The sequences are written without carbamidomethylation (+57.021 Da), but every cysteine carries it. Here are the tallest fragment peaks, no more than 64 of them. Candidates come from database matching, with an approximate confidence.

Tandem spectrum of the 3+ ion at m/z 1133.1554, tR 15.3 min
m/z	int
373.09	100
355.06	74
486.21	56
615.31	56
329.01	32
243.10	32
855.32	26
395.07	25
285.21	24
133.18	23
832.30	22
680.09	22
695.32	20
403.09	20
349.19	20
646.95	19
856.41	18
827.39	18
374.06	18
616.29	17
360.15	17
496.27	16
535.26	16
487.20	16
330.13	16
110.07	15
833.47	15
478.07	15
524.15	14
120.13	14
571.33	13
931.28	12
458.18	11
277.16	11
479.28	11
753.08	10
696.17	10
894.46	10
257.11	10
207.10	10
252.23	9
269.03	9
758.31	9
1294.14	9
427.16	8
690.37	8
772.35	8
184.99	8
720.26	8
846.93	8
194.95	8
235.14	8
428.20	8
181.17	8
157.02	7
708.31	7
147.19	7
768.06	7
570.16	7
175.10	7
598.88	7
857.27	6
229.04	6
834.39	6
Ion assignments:
- y1, 175.10
- y4, 535.26
- y5, 695.32
- y6, 832.30
- y7, 931.28
- y10²⁺, 646.95
- y11²⁺, 720.26
- y14²⁺, 894.46
- b3, 373.09
- b4, 486.21
- b5, 615.31
- y1-H2O, 157.02
- b2-H2O, 194.95
- b3-H2O, 355.06
- b6-NH3, 758.31
- a2, 184.99
- a4, 458.18
- H immonium, 110.07
- F immonium, 120.13
- b3 M+1, 374.06
- b4 M+1, 487.20
- b5 M+1, 616.29
- y5 M+1, 696.17
- y6 M+1, 833.47
Hits:
  (-17.03)-QTCLECSFEIPDFPNHFPTYVHCSLCR: 90%
Mods: cyclisation to pyroglutamate on the N-terminus
Elemental formula: C149H213N39O45S4
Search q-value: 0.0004

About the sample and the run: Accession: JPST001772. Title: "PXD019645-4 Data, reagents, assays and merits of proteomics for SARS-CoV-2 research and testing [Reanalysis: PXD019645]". Protease: trypsin. These spectra were measured on Orbitrap Fusion Lumos. MS2 resolution: low (0.5 m/z tolerance).